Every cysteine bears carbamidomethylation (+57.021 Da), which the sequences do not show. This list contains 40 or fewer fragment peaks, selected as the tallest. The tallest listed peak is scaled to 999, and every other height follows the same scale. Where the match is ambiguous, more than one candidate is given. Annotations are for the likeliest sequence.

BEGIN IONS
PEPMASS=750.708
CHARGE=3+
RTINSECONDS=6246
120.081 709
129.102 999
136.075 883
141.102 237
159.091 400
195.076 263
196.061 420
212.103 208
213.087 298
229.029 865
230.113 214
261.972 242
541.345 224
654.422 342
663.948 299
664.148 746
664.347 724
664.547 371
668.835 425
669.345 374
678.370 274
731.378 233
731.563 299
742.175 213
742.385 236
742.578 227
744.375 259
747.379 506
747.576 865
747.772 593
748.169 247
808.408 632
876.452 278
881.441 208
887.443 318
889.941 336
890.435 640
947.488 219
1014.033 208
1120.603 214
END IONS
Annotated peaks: immonium Y at 136.075; b15++ M+1 at 890.435; b14++ at 808.408; immonium W at 159.091; b6 at 654.422; b15++ at 889.941; y2-NH3 at 213.087; b12++ at 678.370; b5 at 541.345; y2 at 230.113; y2-H2O at 212.103
Likeliest peptide: KNKGIIWGEDTLMEYLENP
Assignment confidence: probable, 90%
Alternative assignments: none
Calculated mass: 2249.1038 Da
Source protein: Cytochrome c (CYCS, P99999)
Order taken from the database: K1-I5, W7-L12, M13-E14, L16-E17, N18-P19

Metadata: The sample originates from Homo sapiens. The sample: material: frontal cortex; clinical group: Alzheimer's disease. Proteins were subjected to digestion with Lys-N. Setup: Orbitrap Eclipse, HCD.